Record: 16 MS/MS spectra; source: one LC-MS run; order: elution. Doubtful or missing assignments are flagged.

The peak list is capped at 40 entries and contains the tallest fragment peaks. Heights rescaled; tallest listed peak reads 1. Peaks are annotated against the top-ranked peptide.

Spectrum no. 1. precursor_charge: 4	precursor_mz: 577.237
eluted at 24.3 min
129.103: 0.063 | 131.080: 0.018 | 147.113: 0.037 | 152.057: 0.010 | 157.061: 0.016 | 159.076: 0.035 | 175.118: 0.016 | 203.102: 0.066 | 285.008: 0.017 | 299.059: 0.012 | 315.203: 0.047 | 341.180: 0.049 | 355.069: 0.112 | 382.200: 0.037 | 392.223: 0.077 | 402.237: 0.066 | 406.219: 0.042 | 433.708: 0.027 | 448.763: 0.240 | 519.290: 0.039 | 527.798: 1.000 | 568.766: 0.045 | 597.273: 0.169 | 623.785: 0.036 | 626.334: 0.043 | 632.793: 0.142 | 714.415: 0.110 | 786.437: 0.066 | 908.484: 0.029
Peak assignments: y1 = 175.118, y6++ = 382.200, y11++ = 568.766, y12++ = 597.273, y13-H2O++ = 623.785, y5 = 626.334, y13++ = 632.793
Candidate sequences:
- DS[Phospho]STM[Oxidation]SHTVAGGGSGDHSHQVR (doubtful)
- DSSTM[Oxidation]S[Phospho]HTVAGGGSGDHSHQVR (doubtful)
- DSS[Phospho]TM[Oxidation]SHTVAGGGSGDHSHQVR (doubtful)
- DSST[Phospho]M[Oxidation]SHTVAGGGSGDHSHQVR (doubtful)
Localization is not certain.

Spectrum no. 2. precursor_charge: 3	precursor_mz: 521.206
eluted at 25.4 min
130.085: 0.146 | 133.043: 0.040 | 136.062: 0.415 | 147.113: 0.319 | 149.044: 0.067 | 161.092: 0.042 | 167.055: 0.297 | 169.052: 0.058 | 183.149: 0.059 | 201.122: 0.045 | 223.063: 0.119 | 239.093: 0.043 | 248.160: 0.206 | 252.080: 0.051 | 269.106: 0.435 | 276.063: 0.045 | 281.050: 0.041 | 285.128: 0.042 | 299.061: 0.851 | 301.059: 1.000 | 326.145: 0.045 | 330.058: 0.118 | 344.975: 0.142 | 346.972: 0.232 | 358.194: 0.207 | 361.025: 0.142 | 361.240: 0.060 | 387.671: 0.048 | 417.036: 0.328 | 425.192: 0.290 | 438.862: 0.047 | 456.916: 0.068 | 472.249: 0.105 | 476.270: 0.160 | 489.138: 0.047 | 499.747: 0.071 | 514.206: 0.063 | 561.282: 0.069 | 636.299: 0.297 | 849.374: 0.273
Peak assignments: y1-NH3 = 130.085, immonium C(cam) = 133.043, y1 = 147.113, y2 = 248.160, b2 = 269.106, int(HST) = 326.145, y3 = 361.240, y8-H3PO4++ = 425.192, y4 = 476.270, b5 = 514.206, y5 = 636.299, y8-H3PO4 = 849.374
Candidate sequences:
- MHSTGTGS[Phospho]SC[Carbamidomethyl]DLTK (leaning)
- MHSTGTGSS[Phospho]C[Carbamidomethyl]DLTK (doubtful)
Localization is not certain.
From protein: Rho GTPase-activating protein 31 (ARHGAP31, Q2M1Z3)
Position in protein: 380-393
Species: Homo sapiens

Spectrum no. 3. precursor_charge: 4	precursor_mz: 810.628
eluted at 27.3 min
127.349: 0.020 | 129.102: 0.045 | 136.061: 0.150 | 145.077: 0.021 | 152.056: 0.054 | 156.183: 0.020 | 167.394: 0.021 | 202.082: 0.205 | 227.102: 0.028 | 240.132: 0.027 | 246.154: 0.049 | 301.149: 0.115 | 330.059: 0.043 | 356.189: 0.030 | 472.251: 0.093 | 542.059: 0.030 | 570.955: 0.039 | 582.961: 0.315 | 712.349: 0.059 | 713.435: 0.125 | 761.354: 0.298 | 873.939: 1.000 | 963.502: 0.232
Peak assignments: b2 = 202.082, int(PE) = 227.102, y2 = 246.154, b3 = 301.149, y6-H2O++ = 356.189, y4 = 472.251, y15+++ = 582.961, y6-NH3 = 712.349, y15++ = 873.939, y8 = 963.502
Candidate sequences:
- SNVVS[Phospho]PTKNEDNGAPENSVEKPHEKPEAR (tentative)
- SNVVSPT[Phospho]KNEDNGAPENSVEKPHEKPEAR (doubtful)
Localization is not certain.

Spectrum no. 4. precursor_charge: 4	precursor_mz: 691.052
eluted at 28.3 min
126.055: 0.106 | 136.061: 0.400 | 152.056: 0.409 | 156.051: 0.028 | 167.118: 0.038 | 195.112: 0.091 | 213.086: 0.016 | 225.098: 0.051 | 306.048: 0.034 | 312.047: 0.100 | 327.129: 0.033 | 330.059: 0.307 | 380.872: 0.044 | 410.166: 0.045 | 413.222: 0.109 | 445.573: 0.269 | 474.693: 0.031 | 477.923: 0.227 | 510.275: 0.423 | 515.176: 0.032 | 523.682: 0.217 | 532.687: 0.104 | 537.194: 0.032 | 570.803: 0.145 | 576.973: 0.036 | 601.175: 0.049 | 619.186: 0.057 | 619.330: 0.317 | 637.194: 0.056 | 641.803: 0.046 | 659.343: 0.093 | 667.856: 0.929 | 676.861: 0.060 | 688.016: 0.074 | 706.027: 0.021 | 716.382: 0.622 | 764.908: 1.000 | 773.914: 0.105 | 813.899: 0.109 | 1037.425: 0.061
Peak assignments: int(PP-CO) = 167.118, int(PP) = 195.112, int(PD) = 213.086, b2 = 225.098, int(PDN) = 327.129, b10-H2O++ = 523.682, b10++ = 532.687, y10-H3PO4++ = 570.803, b6-H2O = 619.186, y11-H3PO4++ = 619.330, b6 = 637.194, y12-H3PO4++ = 667.856, y13-H3PO4++ = 716.382, y14-H3PO4++ = 764.908, y14++ = 813.899, b11-H3PO4 = 1037.425
Candidate sequences:
- SHS[Phospho]GTSPDNTAPPPPPPRPQPSHS[Phospho]R (doubtful)
- SHS[Phospho]GTSPDNTAPPPPPPRPQPS[Phospho]HSR (doubtful)
- SHSGTS[Phospho]PDNTAPPPPPPRPQPSHS[Phospho]R (doubtful)
- SHSGTS[Phospho]PDNTAPPPPPPRPQPS[Phospho]HSR (doubtful)
Localization is not certain.

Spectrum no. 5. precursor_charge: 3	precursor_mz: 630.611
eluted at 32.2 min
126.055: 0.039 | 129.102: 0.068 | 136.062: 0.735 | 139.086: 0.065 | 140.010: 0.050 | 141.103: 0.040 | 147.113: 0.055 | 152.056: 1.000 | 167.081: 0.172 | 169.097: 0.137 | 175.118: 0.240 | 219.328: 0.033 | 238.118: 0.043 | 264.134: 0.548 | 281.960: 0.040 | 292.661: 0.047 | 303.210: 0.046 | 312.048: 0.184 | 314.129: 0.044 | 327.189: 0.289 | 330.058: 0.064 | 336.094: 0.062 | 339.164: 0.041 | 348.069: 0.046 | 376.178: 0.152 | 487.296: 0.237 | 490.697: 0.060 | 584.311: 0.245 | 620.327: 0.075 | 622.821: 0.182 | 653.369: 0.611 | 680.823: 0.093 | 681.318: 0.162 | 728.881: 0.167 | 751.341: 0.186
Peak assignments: a2 = 141.103, b2 = 169.097, y1 = 175.118, b3-H3PO4 = 238.118, y2 = 303.210, y6-H3PO4++ = 327.189, b3 = 336.094, int(PPGS) = 339.164, y6++ = 376.178, y4 = 487.296, y6-H3PO4 = 653.369, y13++ = 680.823, y15-H3PO4++ = 728.881, y6 = 751.341
Candidate sequences:
- APS[Phospho]PPPPGSEAAPS[Phospho]PSKR (fairly confident)
Molecular formula: C75H122N22O31P2
From protein: Scavenger receptor class F member 2 (SCARF2, Q96GP6)
Position in protein: 685-702
Species: Homo sapiens
Order taken from the database: A1-P2, P6-A12, P13-S14, P15-S16

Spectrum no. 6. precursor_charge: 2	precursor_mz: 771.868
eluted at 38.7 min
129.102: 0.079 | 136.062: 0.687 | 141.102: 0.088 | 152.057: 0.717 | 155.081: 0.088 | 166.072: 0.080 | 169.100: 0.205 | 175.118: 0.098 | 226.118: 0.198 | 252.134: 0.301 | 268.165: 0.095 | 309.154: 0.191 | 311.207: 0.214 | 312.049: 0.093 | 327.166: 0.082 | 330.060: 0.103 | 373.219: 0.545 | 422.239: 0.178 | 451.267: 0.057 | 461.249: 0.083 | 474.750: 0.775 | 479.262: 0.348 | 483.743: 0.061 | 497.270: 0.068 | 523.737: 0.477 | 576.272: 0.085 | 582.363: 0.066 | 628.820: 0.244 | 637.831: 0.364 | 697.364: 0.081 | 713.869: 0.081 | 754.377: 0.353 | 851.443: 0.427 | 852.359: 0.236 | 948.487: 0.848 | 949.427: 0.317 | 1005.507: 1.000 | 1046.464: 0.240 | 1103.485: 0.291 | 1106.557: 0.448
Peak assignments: int(GP) = 155.081, y1 = 175.118, int(GPA) = 226.118, int(GPP) = 252.134, b3 = 268.165, int(GPPG) = 309.154, int(GPAT) = 327.166, y3 = 373.219, b5-H2O = 422.239, y10-H3PO4++ = 474.750, b6-H2O = 479.262, b6 = 497.270, y10++ = 523.737, y14-H3PO4++ = 637.831, y7-H3PO4 = 697.364, y8-H3PO4 = 754.377, y8 = 852.359, y10-H3PO4 = 948.487, y11-H3PO4 = 1005.507, y10 = 1046.464, y11 = 1103.485, y12-H3PO4 = 1106.557
Candidate sequences:
- LGPATGPPGPSAS[Phospho]PTR (leaning)
- LGPATGPPGPS[Phospho]ASPTR (doubtful)
Localization is not certain.
From protein: Palmitoyltransferase ZDHHC8 (ZDHHC8, Q9ULC8)
Position in protein: 731-746
Species: Homo sapiens

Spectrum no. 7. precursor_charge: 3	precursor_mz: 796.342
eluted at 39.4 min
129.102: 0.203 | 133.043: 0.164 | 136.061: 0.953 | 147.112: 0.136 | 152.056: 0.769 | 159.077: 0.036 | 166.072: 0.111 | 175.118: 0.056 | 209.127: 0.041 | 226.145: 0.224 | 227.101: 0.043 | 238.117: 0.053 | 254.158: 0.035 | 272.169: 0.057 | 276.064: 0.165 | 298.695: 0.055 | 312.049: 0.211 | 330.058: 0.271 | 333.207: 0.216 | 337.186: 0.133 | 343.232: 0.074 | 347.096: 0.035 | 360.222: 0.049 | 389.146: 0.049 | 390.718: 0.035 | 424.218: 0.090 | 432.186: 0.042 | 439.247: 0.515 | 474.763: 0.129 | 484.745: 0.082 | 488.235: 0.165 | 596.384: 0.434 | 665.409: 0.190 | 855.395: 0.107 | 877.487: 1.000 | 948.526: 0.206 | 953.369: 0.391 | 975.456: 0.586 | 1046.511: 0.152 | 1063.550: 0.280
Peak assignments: y1-H2O = 129.102, immonium C(cam) = 133.043, y1 = 147.112, b2-NH3 = 209.127, int(PE) = 227.101, int(PR) = 254.158, int(C[Carbamidomethyl]D) = 276.064, y5++ = 298.695, y6-H3PO4++ = 333.207, b3-H2O = 337.186, y3 = 343.232, int(LC[Carbamidomethyl]D) = 389.146, y7-H3PO4++ = 390.718, b4-H3PO4 = 424.218, int(PYGN) = 432.186, y8-H3PO4++ = 439.247, y9-H3PO4++ = 474.763, b9-H3PO4++ = 484.745, y8++ = 488.235, y5 = 596.384, y6-H3PO4 = 665.409, b8-H3PO4 = 855.395, y8-H3PO4 = 877.487, y9-H3PO4 = 948.526, b8 = 953.369, y8 = 975.456, y9 = 1046.511, y10-H3PO4 = 1063.550
Candidate sequences:
- KPES[Phospho]PYGNLC[Carbamidomethyl]DAPDS[Phospho]PRPVK (confident)
Molecular formula: C96H153N27O38P2S
From protein: A-kinase anchor protein 11 (AKAP11, Q9UKA4)
Position in protein: 419-438
Species: Homo sapiens
Order taken from the database: K1-N8, L9-D11, P13-S15, P16-R17, P18-V19

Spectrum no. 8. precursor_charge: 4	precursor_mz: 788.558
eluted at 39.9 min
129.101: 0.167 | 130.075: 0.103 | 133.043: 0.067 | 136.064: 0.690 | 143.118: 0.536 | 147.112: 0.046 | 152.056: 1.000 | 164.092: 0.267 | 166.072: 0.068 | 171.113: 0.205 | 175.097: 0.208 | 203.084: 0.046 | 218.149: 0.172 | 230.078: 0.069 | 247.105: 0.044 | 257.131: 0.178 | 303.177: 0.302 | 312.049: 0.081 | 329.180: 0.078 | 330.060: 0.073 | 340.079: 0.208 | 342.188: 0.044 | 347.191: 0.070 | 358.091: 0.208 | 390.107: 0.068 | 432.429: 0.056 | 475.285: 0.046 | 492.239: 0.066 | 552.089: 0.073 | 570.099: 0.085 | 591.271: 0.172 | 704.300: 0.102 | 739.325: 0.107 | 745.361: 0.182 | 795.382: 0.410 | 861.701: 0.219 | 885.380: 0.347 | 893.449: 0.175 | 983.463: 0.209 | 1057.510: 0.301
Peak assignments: y1-H2O = 129.101, a2 = 143.118, y1 = 147.112, b2 = 171.113, y2 = 218.149, y3-H2O = 329.180, int(AGGR) = 342.188, y3 = 347.191, y4 = 475.285, y8++ = 492.239, y10-H3PO4++ = 591.271, y8 = 983.463
Candidate sequences:
- GLMAGGRPEGQYS[Phospho]EDEDT[Phospho]DTDEYKEAK (tentative)
- GLMAGGRPEGQY[Phospho]SEDEDT[Phospho]DTDEYKEAK (doubtful)
- GLMAGGRPEGQY[Phospho]S[Phospho]EDEDTDTDEYKEAK (doubtful)
Localization is not certain.
From protein: Chaperone Ric-8A (RIC8A, Q9NPQ8)
Position in protein: 424-450
Species: Homo sapiens

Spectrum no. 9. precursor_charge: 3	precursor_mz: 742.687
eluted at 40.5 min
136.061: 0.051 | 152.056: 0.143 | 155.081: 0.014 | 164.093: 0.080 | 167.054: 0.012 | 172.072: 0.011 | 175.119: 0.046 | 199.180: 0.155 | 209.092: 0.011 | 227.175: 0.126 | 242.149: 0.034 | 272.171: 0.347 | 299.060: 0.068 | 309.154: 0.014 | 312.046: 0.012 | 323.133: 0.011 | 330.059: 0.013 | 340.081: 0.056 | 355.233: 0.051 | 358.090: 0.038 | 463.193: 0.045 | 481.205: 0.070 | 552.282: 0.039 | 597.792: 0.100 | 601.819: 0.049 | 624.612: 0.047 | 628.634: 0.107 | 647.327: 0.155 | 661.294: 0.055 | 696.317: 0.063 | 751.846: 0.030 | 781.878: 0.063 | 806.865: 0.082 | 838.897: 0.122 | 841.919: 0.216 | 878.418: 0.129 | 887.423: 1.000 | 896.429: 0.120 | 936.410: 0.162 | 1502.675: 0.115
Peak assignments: int(PG) = 155.081, int(GGG) = 172.072, y1 = 175.119, a2 = 199.180, b2 = 227.175, int(LQ) = 242.149, y2 = 272.171, b3 = 355.233, int(PGGGPD) = 481.205, y12-H3PO4++ = 597.792, y19+++ = 624.612, y13-H3PO4++ = 647.327, y13++ = 696.317, y16-H3PO4++ = 781.878, y18-H3PO4++ = 838.897, y19-H3PO4++ = 887.423, y19++ = 936.410
Candidate sequences:
- LLQPGGGPDVGTGAPRPGC[Carbamidomethyl]S[Phospho]PR (fairly confident)
Molecular formula: C90H149N30O32PS
From protein: Torsin-4A (TOR4A, Q9NXH8)
Position in protein: 44-65
Species: Homo sapiens
Order taken from the database: P4-D9, V10-S20

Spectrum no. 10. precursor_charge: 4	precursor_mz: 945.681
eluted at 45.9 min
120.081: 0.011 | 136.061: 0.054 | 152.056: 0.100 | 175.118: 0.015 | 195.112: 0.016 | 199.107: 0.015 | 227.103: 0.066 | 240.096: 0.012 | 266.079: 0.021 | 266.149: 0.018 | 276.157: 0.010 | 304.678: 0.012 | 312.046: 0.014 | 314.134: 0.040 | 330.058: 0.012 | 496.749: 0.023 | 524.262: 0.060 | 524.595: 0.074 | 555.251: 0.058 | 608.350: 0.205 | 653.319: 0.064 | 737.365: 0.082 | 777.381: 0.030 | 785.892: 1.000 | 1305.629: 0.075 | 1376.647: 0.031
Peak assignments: immonium F = 120.081, y1 = 175.118, int(PP) = 195.112, int(PT) = 199.107, int(PE) = 227.103, b3-NH3 = 240.096, int(APP) = 266.149, y6++ = 304.678, int(PES) = 314.134, y16+++ = 524.262, y16+++ isotope = 524.595, b7-H2O = 555.251, y6 = 608.350, y13++ = 653.319, y15++ = 737.365, y16-NH3++ = 777.381, y16++ = 785.892, y13 = 1305.629
Candidate sequences:
- AGQGTSAPPEAS[Phospho]PTAAPESSTSFPPAPTSGMSHPPPAAR (doubtful)
- AGQGTS[Phospho]APPEASPTAAPESSTSFPPAPTSGMSHPPPAAR (doubtful)
- AGQGTSAPPEASPTAAPESS[Phospho]TSFPPAPTSGMSHPPPAAR (doubtful)
- AGQGTSAPPEASPTAAPES[Phospho]STSFPPAPTSGMSHPPPAAR (doubtful)
Localization is not certain.

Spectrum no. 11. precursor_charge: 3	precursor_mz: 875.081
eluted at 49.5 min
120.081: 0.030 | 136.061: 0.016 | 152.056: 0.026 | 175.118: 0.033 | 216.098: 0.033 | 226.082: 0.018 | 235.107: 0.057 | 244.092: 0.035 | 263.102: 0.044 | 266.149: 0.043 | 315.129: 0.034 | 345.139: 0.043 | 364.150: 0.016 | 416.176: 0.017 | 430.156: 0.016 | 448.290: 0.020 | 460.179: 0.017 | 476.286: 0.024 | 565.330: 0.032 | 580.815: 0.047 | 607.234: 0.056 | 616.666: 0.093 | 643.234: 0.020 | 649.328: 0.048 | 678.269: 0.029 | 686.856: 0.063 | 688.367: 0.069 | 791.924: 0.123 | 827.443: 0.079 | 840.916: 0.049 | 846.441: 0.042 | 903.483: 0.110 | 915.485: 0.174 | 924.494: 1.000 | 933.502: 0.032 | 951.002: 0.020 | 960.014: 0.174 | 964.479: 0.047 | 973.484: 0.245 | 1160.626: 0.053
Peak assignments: immonium F = 120.081, y1 = 175.118, int(TN) = 216.098, int(NE-H2O) = 226.082, a2 = 235.107, int(NE) = 244.092, b2 = 263.102, int(APP) = 266.149, int(NEA) = 315.129, int(TNE) = 345.139, b3 = 364.150, int(TNEA) = 416.176, b4-H2O = 460.179, int(PPAPL) = 476.286, y4 = 565.330, y11-H3PO4++ = 580.815, b5 = 607.234, b6 = 678.269, y13-H3PO4++ = 686.856, y15-H3PO4++ = 791.924, y16-H3PO4++ = 827.443, y15++ = 840.916, y18-H3PO4++ = 924.494, y19-H3PO4++ = 960.014, y18-H2O++ = 964.479, y18++ = 973.484, y11-H3PO4 = 1160.626
Candidate sequences:
- DFTNEAPPAPLPDASASPLS[Phospho]PHRR (tentative)
- DFTNEAPPAPLPDASAS[Phospho]PLSPHRR (doubtful)
- DFTNEAPPAPLPDAS[Phospho]ASPLSPHRR (doubtful)
Localization is not certain.
From protein: Myosin phosphatase Rho-interacting protein (MPRIP, Q6WCQ1)
Position in protein: 346-369
Species: Homo sapiens

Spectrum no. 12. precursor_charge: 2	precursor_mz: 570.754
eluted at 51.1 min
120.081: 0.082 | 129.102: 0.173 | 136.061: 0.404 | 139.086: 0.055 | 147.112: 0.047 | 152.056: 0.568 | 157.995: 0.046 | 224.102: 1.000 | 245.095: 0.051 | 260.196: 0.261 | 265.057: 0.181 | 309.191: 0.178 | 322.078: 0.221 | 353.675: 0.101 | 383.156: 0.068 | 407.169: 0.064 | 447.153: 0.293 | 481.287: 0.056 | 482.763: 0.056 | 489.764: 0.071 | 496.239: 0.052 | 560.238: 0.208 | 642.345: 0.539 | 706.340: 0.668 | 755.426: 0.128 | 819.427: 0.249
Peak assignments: y1-H2O = 129.102, y1 = 147.112, b3-H3PO4 = 224.102, int(PM[Oxidation]) = 245.095, y2 = 260.196, b2 = 265.057, b3 = 322.078, y6++ = 353.675, int(PM[Oxidation]SD) = 447.153, int(PM[Oxidation]SDL) = 560.238, y6-CH4SO = 642.345, y6 = 706.340, y7-CH4SO = 755.426, y7 = 819.427
Candidate sequences:
- S[Phospho]PGLPM[Oxidation]SDLK (confident)
Molecular formula: C45H78N11O19PS
From protein: Myosin phosphatase Rho-interacting protein (MPRIP, Q6WCQ1)
Position in protein: 619-628
Species: Homo sapiens
Order taken from the database: S1-P2, P5-D8

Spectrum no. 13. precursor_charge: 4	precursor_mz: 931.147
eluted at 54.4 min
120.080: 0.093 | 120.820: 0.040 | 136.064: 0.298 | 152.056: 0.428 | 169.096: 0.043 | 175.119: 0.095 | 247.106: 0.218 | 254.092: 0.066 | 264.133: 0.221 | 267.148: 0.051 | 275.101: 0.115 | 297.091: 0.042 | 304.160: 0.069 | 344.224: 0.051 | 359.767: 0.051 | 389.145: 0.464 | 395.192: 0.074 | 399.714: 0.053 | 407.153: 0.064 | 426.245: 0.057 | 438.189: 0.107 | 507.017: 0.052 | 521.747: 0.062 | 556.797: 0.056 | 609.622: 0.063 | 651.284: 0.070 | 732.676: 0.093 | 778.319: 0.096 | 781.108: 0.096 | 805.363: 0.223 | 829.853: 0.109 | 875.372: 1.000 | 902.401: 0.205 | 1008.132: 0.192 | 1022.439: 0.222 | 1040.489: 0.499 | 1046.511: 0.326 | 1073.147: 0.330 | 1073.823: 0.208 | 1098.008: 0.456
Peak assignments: immonium F = 120.080, int(PA) = 169.096, y1 = 175.119, a2 = 264.133, b2-NH3 = 275.101, y2 = 304.160, b3-H2O = 389.145, int(PPAE) = 395.192, b3 = 407.153, y7++ = 438.189, y6 = 778.319, y7 = 875.372, y8 = 1022.439, y18++ = 1098.008
Candidate sequences:
- QYDPPAESQQSES[Phospho]PPRRDSLAS[Phospho]LFPSEEEER (doubtful)
- QYDPPAESQQSES[Phospho]PPRRDS[Phospho]LASLFPSEEEER (doubtful)
- QYDPPAES[Phospho]QQSESPPRRDSLAS[Phospho]LFPSEEEER (doubtful)
- QYDPPAES[Phospho]QQSESPPRRDS[Phospho]LASLFPSEEEER (doubtful)
Localization is not certain.

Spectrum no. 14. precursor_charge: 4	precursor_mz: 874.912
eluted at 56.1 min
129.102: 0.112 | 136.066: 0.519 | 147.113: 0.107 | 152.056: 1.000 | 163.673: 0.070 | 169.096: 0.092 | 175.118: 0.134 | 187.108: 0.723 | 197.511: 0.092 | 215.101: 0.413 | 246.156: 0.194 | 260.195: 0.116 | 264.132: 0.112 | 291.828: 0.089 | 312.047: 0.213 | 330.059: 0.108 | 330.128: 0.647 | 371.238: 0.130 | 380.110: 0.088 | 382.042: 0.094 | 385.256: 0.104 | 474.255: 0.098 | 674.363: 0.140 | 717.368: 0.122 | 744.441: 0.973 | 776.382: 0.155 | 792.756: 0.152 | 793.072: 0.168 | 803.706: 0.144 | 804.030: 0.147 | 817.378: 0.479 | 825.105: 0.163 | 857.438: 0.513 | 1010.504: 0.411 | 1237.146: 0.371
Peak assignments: y1 = 175.118, a2 = 187.108, b2 = 215.101, b3 = 330.128, y3 = 371.238, y21+++ = 792.756, y22+++ = 825.105, y23+++ = 857.438, y9 = 1010.504, y22++ = 1237.146
Candidate sequences:
- DVDVSEDS[Phospho]PPPLPERTPESFVLASEHNTPVR (leaning)
- DVDVS[Phospho]EDSPPPLPERTPESFVLASEHNTPVR (doubtful)
Localization is not certain.
From protein: Tyrosine-protein phosphatase non-receptor type 12 (PTPN12, Q05209)
Position in protein: 666-696
Species: Homo sapiens

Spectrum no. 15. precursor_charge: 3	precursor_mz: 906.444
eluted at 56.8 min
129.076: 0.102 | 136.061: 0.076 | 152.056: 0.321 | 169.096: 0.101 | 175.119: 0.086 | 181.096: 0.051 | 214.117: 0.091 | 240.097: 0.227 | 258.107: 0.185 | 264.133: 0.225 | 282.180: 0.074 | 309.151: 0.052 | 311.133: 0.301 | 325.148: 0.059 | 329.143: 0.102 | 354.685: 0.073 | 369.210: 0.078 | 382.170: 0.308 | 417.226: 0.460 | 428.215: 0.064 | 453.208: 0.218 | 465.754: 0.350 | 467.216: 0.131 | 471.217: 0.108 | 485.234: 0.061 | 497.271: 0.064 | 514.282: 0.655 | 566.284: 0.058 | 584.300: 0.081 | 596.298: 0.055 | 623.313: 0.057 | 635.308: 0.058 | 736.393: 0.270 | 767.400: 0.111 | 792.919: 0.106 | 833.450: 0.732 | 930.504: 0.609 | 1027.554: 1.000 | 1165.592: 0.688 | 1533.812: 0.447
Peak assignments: int(PA) = 169.096, y1 = 175.119, int(AAA) = 214.117, b2-H2O = 240.097, b2 = 258.107, int(PAL) = 282.180, b3-H2O = 311.133, b3 = 329.143, b4-H2O = 382.170, y7++ = 417.226, int(PASAT) = 428.215, b5-H2O = 453.208, y8++ = 465.754, b5 = 471.217, y9++ = 514.282, b6-H2O = 566.284, b6 = 584.300, b7-H2O = 623.313, y6 = 736.393, y7 = 833.450, y8 = 930.504, y9 = 1027.554, b13 = 1165.592
Candidate sequences:
- EQAAALGPASATPALS[Phospho]SSPPPPSTLYR (doubtful)
- EQAAALGPASATPALSSS[Phospho]PPPPSTLYR (doubtful)
- EQAAALGPASATPALSS[Phospho]SPPPPSTLYR (doubtful)
- EQAAALGPASAT[Phospho]PALSSSPPPPSTLYR (doubtful)
Localization is not certain.
From protein: Neuronal tyrosine-phosphorylated phosphoinositide-3-kinase adapter 2 (NYAP2, Q9P242)
Position in protein: 396-422
Species: Homo sapiens

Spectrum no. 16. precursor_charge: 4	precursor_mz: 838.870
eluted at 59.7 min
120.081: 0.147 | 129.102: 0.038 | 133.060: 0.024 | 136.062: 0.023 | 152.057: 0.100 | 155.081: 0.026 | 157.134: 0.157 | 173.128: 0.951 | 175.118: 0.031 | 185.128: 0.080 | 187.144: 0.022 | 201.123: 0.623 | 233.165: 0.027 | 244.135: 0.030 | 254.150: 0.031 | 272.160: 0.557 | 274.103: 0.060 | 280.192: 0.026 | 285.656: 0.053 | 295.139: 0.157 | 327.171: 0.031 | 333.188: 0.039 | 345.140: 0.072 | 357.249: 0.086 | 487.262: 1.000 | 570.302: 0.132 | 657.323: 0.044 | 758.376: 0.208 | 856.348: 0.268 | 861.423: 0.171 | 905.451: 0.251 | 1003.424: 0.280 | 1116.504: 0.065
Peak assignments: immonium F = 120.081, int(PG) = 155.081, int(AI-CO) = 157.134, a2 = 173.128, y1 = 175.118, int(AI) = 185.128, b2 = 201.123, y5++ = 244.135, b3-H2O = 254.150, b3 = 272.160, int(SDA) = 274.103, y6-H3PO4++ = 285.656, y3 = 333.188, int(SDAA) = 345.140, y5 = 487.262, y6-H3PO4 = 570.302, y8-H3PO4 = 758.376, y8 = 856.348, y9-H3PO4 = 905.451, y9 = 1003.424, y10 = 1116.504
Candidate sequences:
- TVAISDAAQLPHDYC[Carbamidomethyl]TT[Phospho]PGGTLFSTT[Phospho]PGGTR (tentative)
- TVAIS[Phospho]DAAQLPHDYC[Carbamidomethyl]TTPGGTLFSTT[Phospho]PGGTR (doubtful)
- TVAISDAAQLPHDY[Phospho]C[Carbamidomethyl]TTPGGTLFSTT[Phospho]PGGTR (doubtful)
- TVAISDAAQLPHDYC[Carbamidomethyl]T[Phospho]TPGGTLFSTT[Phospho]PGGTR (doubtful)
Localization is not certain.
From protein: Eukaryotic translation initiation factor 4E-binding protein 2 (EIF4EBP2, Q13542)
Position in protein: 21-51
Species: Homo sapiens

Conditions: This sample is of Homo sapiens origin. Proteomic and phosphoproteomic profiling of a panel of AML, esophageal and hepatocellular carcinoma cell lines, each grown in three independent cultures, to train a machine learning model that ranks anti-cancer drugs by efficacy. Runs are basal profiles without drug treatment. Sample conditions: material: cancer cell line. The digesting enzyme was trypsin. For these measurements the instrument was Q Exactive Plus.